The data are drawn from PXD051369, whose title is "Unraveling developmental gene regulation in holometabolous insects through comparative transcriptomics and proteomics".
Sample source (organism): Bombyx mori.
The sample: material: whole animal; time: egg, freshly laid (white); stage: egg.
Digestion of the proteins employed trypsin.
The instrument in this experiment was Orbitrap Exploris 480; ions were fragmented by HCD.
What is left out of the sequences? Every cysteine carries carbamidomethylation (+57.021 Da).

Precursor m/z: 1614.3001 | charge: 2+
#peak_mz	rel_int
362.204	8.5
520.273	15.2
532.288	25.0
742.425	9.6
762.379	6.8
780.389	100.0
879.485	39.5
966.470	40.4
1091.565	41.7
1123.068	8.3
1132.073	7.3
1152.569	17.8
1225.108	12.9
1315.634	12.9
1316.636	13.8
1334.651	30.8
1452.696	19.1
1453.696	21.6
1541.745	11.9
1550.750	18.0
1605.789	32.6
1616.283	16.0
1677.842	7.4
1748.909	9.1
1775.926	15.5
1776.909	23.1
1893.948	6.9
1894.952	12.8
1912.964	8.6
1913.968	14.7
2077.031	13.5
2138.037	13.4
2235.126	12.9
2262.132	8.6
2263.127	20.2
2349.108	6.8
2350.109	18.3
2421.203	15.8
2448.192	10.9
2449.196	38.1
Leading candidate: FRVEPLHPDQDQTLVHYSVWPYSASQK, probability 0.90
Mods: none
Explained intensity: 71%
Bond coverage: 12 of 26
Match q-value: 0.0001
Assigned peaks: 362.204: y3 | 520.273: y5 | 532.288: b4 | 742.425: b6 | 762.379: y7-H2O | 780.389: y7 | 879.485: b7 | 966.470: y8 | 1091.565: b9 | 1152.569: y10 | 1315.634: y11 | 1316.636: b11-H2O | 1334.651: b11 | 1452.696: y12 | 1453.696: y12 isotope | 1605.789: precursor-NH3^2 | 1893.948: y16 | 1894.952: b16-H2O | 1912.964: b16 | 1913.968: b16 isotope | 2262.132: b19 | 2263.127: b19 isotope | 2349.108: y20 | 2350.109: y20 isotope | 2448.192: b20